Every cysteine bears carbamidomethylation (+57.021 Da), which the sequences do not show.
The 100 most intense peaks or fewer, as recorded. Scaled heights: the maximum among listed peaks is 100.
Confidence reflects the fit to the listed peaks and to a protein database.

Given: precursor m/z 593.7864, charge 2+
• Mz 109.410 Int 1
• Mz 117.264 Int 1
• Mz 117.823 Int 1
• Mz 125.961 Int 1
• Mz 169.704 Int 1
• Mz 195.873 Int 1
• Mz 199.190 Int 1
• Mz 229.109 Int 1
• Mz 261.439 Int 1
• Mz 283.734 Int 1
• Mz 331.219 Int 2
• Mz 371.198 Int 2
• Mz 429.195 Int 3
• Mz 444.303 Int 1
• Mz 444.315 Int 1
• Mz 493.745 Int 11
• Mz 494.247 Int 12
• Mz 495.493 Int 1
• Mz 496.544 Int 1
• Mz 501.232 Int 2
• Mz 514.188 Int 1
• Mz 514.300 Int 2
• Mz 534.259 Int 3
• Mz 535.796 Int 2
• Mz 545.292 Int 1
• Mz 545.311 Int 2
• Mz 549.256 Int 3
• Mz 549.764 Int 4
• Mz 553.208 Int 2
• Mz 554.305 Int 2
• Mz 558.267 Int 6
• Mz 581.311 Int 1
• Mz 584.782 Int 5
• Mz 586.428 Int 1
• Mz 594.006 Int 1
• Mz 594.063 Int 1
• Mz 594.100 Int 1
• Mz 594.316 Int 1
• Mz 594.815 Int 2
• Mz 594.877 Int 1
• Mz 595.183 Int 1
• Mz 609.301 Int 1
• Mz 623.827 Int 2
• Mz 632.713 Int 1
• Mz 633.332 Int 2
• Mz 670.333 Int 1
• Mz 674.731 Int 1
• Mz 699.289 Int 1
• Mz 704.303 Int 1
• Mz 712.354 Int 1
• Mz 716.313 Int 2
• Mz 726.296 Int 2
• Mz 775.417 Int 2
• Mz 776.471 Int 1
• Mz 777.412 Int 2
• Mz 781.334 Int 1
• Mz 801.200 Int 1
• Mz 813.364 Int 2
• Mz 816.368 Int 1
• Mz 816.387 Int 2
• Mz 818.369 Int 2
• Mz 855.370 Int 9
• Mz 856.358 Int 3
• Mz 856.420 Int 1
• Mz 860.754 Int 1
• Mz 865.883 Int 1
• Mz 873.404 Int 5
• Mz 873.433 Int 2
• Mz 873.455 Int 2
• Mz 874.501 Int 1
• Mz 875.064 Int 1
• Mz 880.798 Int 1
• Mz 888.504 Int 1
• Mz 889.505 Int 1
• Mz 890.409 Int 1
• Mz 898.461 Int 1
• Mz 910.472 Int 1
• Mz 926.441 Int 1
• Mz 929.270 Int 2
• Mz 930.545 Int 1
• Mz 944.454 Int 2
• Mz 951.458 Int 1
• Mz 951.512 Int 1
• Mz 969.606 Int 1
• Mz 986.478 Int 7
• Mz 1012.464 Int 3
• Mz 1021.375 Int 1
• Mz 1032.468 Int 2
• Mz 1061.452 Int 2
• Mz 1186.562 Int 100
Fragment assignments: y2 331.22, b4 371.20, y3 444.30, y7^2 493.75, y7^2 iso1 494.25, y8-H2O^2 549.26, y8-NH3^2 549.76, y8^2 558.27, p-H2O^2 584.78, y5 816.39, y6-H2O 855.37, b7 856.36, y6 873.40, y7 986.48, b8 1012.46, p 1186.56
Best hit: AELGEY[Phospho]IRR
Confidence: almost certain, 99%
Runners-up: n/a
PTMs: phosphorylation on Y6
Calculated monoisotopic mass: 1185.5543 Da
Error: +3.3 ppm
Backbone bonds with an ion: 7 of 8
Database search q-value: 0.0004
Species: Homo sapiens
Order taken from the database: E5-Y6

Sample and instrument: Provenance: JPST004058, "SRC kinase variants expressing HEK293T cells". This sample is of Homo sapiens origin. Lysate digested with EasyPep Mini kit; phosphopeptides enriched with High-Select TiO2 kit; LC-MS/MS. Sample details: strain: HEK293T; material: cell lysate; extract: TiO2 phosphopeptide enrichment. Digestion: trypsin.